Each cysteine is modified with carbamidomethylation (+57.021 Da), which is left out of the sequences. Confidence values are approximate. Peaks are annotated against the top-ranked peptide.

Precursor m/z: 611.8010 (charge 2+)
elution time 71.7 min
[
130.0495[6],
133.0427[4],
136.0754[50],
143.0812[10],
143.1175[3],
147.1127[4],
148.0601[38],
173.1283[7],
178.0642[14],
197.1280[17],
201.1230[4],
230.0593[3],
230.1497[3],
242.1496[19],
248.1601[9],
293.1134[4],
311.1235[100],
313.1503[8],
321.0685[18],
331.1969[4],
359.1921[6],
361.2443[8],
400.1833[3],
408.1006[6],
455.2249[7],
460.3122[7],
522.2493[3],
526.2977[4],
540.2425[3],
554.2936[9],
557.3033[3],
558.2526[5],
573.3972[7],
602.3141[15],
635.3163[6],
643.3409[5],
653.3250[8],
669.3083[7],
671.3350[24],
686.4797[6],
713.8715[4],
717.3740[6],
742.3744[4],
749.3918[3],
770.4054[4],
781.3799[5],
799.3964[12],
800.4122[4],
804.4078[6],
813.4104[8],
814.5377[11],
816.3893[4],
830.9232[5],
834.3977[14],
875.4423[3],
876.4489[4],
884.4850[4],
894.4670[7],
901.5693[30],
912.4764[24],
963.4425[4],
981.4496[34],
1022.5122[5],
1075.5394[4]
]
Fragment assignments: 148.0601: y1 | 311.1235: y2 | 669.3083: y6 | 981.4496: y10 | 143.0812: b2 | 242.1496: b3 | 554.2936: b7 | 742.3744: b9 | 799.3964: b10 | 912.4764: b11 | 1075.5394: b12 | 130.0495: y1-H2O | 293.1134: y2-H2O | 963.4425: y10-H2O | 781.3799: b10-H2O | 894.4670: b11-H2O | 526.2977: a7 | 884.4850: a11 | 197.1280: int. VP | 313.1503: int. PSGA | 359.1921: int. STGI | 400.1833: int. PSGAS | 136.0754: imm Y
Suggested sequence: AAVPSGASTGIYE
Estimated probability: 0.99
Also possible: none
Mods: none; Mass error: -0.2 ppm; Backbone bonds with an ion: 7 of 12; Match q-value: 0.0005; Observed mass: 1221.587 Da; Specificity: one end was not made by the enzyme

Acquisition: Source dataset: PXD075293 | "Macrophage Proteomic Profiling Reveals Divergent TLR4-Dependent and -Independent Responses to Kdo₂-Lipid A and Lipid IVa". Source organism: Mus musculus. The sample: strain: immortalized bone-marrow-derived macrophages (iBMDM); material: cells; genotype: AOAH knockout; treatment: Pam3CSK4 priming then transfected Kdo2-lipid A (double stimulation); time: 6 h priming then 24 h transfection. The digestion used trypsin. Acquired on LTQ Orbitrap Elite with HCD.